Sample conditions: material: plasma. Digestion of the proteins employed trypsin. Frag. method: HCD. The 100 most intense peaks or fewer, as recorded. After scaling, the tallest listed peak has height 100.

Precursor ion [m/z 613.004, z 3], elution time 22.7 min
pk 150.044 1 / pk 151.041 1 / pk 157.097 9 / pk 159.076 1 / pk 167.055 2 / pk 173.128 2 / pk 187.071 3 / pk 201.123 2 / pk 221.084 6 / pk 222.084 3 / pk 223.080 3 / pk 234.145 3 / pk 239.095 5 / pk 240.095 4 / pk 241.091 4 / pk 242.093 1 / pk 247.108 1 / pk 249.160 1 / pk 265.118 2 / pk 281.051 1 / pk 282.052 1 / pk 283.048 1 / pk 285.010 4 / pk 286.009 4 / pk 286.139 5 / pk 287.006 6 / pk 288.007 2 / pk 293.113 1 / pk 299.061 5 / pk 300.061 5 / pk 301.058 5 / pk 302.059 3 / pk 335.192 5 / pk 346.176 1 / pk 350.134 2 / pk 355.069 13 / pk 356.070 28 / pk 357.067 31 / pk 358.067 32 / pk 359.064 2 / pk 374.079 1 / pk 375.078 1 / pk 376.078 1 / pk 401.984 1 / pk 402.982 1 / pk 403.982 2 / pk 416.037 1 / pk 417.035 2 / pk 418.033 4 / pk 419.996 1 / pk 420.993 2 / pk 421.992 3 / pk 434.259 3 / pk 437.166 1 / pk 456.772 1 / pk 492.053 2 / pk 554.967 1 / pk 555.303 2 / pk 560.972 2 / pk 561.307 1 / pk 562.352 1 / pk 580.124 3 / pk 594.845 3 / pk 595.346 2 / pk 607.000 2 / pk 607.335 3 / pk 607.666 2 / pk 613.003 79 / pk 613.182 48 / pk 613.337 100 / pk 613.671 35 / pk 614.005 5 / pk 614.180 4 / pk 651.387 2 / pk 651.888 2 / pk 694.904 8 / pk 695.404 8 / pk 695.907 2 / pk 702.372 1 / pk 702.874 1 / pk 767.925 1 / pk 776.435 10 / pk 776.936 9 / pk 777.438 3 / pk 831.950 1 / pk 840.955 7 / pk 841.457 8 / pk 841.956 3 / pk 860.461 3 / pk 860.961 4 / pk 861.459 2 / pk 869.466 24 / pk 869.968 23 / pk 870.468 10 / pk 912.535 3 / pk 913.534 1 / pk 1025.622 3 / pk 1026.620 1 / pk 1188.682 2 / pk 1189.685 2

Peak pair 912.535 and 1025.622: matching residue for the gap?
A residue mass of 113.084, that of leucine or isoleucine (L/I), matches the observed gap of 113.087.

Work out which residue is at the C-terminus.
Lysine (K).

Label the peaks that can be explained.
613.337 → parent+++ iso1
613.003 → parent+++
613.671 → parent+++ iso2
869.466 → y15++
869.968 → y15++ iso1
776.435 → y13++
870.468 → y15++ iso2
157.097 → b2+
776.936 → y13++ iso1
841.457 → y14++ iso1
694.904 → y12++
695.404 → y12++ iso1
840.955 → y14++
614.005 → parent+++ iso3
286.139 → b3+
335.192 → y3+
860.961 → y15-H2O++ iso1
234.145 → y2+
594.845 → y10++
841.956 → y14++ iso2
607.335 → parent-H2O+++ iso1
860.461 → y15-H2O++
1025.622 → y9+
777.438 → y13++ iso2
912.535 → y8+
434.259 → y4+
1188.682 → y10+
651.888 → y11++ iso1
595.346 → y10++ iso1
651.387 → y11++
695.907 → y12++ iso2
1189.685 → y10+ iso1
607.000 → parent-H2O+++
560.972 → y14+++
607.666 → parent-H2O+++ iso2
350.134 → GEY internal
861.459 → y15-H2O++ iso2
702.372 → b12++
561.307 → y14+++ iso1
456.772 → y8++
702.874 → b12++ iso1
1026.620 → y9+ iso1
831.950 → y14-H2O++
913.534 → y8+ iso1
562.352 → y5+
437.166 → GEYS internal
767.925 → y13-NH3++

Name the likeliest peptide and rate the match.
- VGEYSLYIGRHKVTSK	99%